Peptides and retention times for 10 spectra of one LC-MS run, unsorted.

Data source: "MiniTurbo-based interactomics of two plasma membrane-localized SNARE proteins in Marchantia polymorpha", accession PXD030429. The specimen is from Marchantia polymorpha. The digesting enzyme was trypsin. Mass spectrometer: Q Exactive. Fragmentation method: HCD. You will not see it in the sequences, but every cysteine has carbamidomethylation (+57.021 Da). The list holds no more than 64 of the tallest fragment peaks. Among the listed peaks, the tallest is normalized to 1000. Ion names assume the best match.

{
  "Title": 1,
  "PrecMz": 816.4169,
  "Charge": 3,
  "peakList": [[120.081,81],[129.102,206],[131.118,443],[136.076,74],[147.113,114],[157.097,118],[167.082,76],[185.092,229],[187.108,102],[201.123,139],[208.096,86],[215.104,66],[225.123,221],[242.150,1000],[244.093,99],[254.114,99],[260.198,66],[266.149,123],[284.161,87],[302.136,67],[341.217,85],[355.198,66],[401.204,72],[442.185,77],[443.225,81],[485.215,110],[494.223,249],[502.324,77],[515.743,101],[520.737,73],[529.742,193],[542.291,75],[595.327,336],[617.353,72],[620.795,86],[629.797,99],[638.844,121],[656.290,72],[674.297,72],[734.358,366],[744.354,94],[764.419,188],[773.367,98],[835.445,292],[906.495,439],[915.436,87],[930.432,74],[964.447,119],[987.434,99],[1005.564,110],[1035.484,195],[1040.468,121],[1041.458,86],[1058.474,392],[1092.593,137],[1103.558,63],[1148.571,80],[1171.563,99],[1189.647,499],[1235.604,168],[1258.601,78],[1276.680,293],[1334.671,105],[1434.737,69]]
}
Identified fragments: Imm-F 120.081, y1-H2O 129.102, y1 147.113, int(SP-CO) 157.097, int(SP-H2O) 167.082, int(SP) 185.092, int(SV) 187.108, int(IS) 201.123, int(VD) 215.104, int(GAI) 242.150, b2 244.093, y2 260.198, int(PSV-H2O) 266.149, int(PSV) 284.161, int(VDS) 302.136, int(PSVA) 355.198, b4 443.225, b10-H2O^2 485.215, b10^2 494.223, y4 502.324, b11-H2O^2 520.737, b11^2 529.742, b5 542.291, y11^2 595.327, y5 617.353, b13-H2O^2 620.795, b13^2 629.797, y12^2 638.844, b7 744.354, y6 764.419, y8 906.495, b20-H2O^2 964.447, b10 987.434, y9 1005.564, b11-H2O 1040.468, b11-NH3 1041.458, b11 1058.474, y10 1092.593, b12 1171.563, y11 1189.647, b13 1258.601, y12 1276.680
Candidates, best first:
- ENAKVDSADGAISPSVAAFDELLK, 99%
tR = 87.8 min

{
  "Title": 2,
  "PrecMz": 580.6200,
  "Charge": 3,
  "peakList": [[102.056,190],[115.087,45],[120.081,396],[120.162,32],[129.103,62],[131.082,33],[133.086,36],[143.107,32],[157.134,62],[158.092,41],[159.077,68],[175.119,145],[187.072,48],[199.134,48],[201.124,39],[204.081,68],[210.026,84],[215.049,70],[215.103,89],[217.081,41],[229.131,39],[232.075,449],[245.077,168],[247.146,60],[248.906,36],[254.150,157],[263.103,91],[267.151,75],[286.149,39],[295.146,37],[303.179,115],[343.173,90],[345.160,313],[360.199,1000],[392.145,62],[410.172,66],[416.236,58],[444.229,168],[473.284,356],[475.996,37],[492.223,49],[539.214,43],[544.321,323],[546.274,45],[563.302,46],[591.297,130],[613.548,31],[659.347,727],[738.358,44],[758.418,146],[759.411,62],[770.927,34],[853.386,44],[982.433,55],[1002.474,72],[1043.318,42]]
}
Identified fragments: Imm-E 102.056, Imm-F 120.081, y1-NH3 158.092, int(DA-CO) 159.077, y1 175.119, int(DA) 187.072, a2 204.081, int(VD) 215.103, int(DE-CO) 217.081, y2-NH3 229.131, b2 232.075, int(DE) 245.077, int(VF) 247.146, int(FD) 263.103, int(FF-CO) 267.151, y3-NH3 286.149, int(FF) 295.146, y3 303.179, y4-NH3 343.173, b3 345.160, y4 360.199, int(FDE) 392.145, int(FFD) 410.172, a4 416.236, b4 444.229, y5 473.284, int(FFDE) 539.214, y6 544.321, a5 563.302, b5 591.297, y7 659.347, b6 738.358, y8 758.418, b7 853.386, b8 982.433
Candidates, best first:
- ACIVFFDEVDAIGGAR, 99%
tR = 88.7 min

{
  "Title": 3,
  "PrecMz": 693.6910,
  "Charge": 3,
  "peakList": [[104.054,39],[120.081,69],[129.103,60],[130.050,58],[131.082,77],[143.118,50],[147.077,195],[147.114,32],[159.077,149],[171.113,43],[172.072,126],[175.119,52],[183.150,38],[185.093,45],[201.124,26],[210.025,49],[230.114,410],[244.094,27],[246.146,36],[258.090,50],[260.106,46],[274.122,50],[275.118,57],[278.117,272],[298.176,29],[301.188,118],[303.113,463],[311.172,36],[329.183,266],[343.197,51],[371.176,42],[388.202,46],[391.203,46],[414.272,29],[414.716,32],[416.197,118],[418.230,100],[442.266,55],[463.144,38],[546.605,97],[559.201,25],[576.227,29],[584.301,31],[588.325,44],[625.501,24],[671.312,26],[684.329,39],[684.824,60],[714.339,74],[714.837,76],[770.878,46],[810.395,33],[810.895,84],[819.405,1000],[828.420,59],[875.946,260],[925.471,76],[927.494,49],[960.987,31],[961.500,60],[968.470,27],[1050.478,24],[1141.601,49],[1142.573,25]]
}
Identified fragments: a2 131.082, int(AV-CO) 143.118, b2 159.077, int(AV) 171.113, int(NG) 172.072, y1 175.119, int(IS) 201.124, b3 230.114, int(PIS) 298.176, a4 301.188, b4-H2O 311.172, b4 329.183, a5 414.272, b5 442.266, y4 588.325, y12^2 714.339, y12^2 M+1 714.837, y13^2 770.878, y14-H2O^2 810.395, b16^2 810.895, y14^2 819.405, y15^2 875.946
Candidates, best first:
- SAAVLPISNGSLHEDERQR, 99%
tR = 51.8 min

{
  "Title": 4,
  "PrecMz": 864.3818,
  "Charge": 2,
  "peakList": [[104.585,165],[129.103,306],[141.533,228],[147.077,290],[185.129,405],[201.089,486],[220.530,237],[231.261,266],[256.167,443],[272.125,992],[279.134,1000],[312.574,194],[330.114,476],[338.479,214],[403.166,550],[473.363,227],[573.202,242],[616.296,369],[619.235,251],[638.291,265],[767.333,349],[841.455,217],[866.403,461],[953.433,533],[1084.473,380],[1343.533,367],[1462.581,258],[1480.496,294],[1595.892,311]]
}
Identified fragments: b2 185.129, b3 256.167, int(AAE) 272.125, y6 638.291, y7 767.333, y8 866.403, y9 953.433, y10 1084.473
Candidates, best first:
- LAAEGSDMSVESTGSMR, 99%
tR = 48.6 min

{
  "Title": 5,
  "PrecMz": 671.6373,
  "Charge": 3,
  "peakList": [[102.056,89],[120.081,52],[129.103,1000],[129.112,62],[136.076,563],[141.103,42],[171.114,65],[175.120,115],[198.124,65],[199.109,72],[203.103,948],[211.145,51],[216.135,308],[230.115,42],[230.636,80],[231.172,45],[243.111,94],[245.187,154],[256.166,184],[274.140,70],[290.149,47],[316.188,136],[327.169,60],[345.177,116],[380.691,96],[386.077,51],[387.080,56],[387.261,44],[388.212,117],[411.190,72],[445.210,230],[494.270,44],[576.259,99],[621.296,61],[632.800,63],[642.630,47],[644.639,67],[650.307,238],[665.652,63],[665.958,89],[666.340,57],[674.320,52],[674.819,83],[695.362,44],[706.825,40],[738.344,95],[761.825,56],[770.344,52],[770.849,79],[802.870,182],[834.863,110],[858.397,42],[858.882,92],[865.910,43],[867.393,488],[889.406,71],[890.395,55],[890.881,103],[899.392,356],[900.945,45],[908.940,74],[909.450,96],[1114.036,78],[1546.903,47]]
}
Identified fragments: Imm-E 102.056, Imm-F 120.081, Imm-R 129.112, y1 175.120, b2-H2O 198.124, b2-NH3 199.109, b2 216.135, y3^2 230.636, b3-H2O 327.169, b3 345.177, y6^2 380.691, y7^2 445.210, y9^2 576.259, y10^2 632.800, y15^3 642.630, precursor-CH4SO^3 650.307, precursor-NH3^3 665.958, y12-CH4SO^2 738.344, y12^2 770.344, y12^2 M+1 770.849, y13-CH4SO^2 802.870, y13^2 834.863, y14-CH4SO^2 867.393, y7 889.406, y14-H2O^2 890.395, y14-NH3^2 890.881, y14^2 899.392
Candidates, best first:
- SKEEQM[+15.9949]LFDENGERER, 99%
tR = 35.5 min

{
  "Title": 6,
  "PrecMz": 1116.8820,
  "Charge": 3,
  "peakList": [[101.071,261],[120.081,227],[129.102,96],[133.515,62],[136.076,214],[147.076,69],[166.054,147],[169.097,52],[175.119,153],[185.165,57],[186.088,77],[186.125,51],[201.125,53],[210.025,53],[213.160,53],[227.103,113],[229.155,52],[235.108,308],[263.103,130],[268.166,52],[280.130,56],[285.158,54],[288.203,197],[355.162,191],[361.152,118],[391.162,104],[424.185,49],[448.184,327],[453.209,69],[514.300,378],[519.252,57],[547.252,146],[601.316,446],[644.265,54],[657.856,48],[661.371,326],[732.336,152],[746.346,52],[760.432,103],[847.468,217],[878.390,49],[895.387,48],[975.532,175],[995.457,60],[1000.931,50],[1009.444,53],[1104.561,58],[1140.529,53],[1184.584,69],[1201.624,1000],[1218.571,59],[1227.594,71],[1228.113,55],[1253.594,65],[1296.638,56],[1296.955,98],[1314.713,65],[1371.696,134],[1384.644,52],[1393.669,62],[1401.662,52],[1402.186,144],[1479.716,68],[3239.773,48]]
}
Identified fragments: Imm-Q 101.071, Imm-F 120.081, Imm-Y 136.076, y1 175.119, int(QG) 186.088, int(GK) 186.125, int(PE) 227.103, a2 235.108, b2 263.103, int(GLP) 268.166, int(QGV) 285.158, y2 288.203, int(PEQ) 355.162, b3 391.162, b4 448.184, y4 514.300, b5 547.252, y10^2 601.316, b6-NH3 644.265, y11^2 657.856, y5 661.371, b7 732.336, y6 760.432, y7 847.468, b8 895.387, y8 975.532, b19-NH3^2 1009.444, y9 1104.561, y10-NH3 1184.584, y10 1201.624, y11 1314.713, y27^2 1479.716
Candidates, best first:
- DFQGVNAYSFDGKGNYTLGLPEQSVFPEIR, 99%
tR = 91.3 min

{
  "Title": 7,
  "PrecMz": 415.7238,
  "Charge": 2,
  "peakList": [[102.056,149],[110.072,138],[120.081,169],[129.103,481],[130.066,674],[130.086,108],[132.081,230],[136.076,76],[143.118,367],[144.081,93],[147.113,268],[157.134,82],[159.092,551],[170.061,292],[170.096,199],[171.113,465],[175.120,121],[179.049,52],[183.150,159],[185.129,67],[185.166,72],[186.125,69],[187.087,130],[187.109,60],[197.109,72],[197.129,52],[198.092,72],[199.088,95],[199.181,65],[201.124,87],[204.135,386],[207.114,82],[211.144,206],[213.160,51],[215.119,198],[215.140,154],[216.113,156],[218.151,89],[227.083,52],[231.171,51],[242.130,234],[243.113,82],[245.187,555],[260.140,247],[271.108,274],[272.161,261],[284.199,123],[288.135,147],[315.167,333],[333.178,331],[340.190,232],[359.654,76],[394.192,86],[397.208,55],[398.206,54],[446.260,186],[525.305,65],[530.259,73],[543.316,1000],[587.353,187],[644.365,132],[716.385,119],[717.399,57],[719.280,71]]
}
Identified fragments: Imm-E 102.056, y1-H2O 129.103, y1-NH3 130.086, y1 147.113, Imm-W 159.092, y2-H2O 186.125, y2-NH3 187.109, y2 204.135, y4-NH3^2 215.119, a2 260.140, y5^2 272.161, b2 288.135, y3-H2O 315.167, y3 333.178, int(PLE) 340.190, int(PLEG) 397.208, y4 446.260, y5-H2O 525.305, y5 543.316, y6 644.365
Candidates, best first:
- WTPLEGK, 99%
tR = 43.5 min

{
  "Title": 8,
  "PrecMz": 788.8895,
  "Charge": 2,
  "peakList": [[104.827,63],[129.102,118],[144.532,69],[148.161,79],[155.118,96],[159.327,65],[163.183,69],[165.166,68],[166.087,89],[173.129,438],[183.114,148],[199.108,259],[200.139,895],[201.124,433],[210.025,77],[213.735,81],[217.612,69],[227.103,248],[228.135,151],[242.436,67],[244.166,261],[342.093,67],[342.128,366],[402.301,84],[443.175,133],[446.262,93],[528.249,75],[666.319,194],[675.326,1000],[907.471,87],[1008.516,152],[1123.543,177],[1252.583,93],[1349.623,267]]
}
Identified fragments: y1-H2O 129.102, int(TV-CO) 173.129, int(TV-H2O) 183.114, int(TP) 199.108, a2 200.139, int(TV) 201.124, int(PE) 227.103, b2 228.135, y2 244.166, int(PED) 342.128, int(PEDT) 443.175, y4 446.262, y13-H2O^2 666.319, y13^2 675.326, y9 907.471, y10 1008.516, y11 1123.543, y12 1252.583, y13 1349.623
Candidates, best first:
- NLPEDTSSSTVTTPK, 99%
tR = 39.9 min

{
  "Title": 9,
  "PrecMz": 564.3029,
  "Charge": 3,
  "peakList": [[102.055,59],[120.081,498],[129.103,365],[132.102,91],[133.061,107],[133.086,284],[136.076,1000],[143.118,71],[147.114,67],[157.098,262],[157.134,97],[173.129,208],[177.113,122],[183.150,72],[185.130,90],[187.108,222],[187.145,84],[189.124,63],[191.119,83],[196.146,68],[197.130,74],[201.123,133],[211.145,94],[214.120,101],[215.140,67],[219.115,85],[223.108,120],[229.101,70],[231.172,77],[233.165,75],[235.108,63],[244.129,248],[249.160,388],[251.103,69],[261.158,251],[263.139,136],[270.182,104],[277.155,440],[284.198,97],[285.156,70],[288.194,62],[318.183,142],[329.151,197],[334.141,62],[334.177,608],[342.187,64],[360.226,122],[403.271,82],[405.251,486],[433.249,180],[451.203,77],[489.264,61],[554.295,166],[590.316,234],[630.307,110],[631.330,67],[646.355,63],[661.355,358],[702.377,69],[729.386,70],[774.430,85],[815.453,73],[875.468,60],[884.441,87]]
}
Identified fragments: Imm-E 102.055, y1-H2O 129.103, y1 147.114, a2 187.108, y3-NH3 244.129, y3 261.158, y4 360.226, y5 489.264, y6 590.316, b6 630.307, y7 661.355, b7 729.386, y8 774.430, y9 875.468
Candidates, best first:
- DVKDATVSTLATEVGGK, 99%
tR = 67.7 min

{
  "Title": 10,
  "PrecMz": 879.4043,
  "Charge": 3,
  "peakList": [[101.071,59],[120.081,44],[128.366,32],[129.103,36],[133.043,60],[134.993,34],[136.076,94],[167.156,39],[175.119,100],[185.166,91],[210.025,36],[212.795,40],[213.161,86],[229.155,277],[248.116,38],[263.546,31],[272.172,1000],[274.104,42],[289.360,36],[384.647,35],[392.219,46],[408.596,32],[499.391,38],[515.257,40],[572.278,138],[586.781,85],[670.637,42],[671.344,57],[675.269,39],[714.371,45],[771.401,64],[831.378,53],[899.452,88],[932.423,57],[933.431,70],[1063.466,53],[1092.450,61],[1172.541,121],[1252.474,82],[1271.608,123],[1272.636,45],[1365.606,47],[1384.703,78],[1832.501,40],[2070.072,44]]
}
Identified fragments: Imm-Q 101.071, Imm-C(cam) 133.043, y1 175.119, y2 272.172, int(SAD) 274.104, y5 515.257, y6 572.278, b11^2 586.781, y7 671.344, b7 771.401, y8 831.378, b8 899.452, y9 932.423, y10 1092.450, b11 1172.541, y11 1252.474, b12 1271.608, b13 1384.703
Candidates, best first:
- ATEREIAQSADVICCTCVGAGDPR, 99%
tR = 65.1 min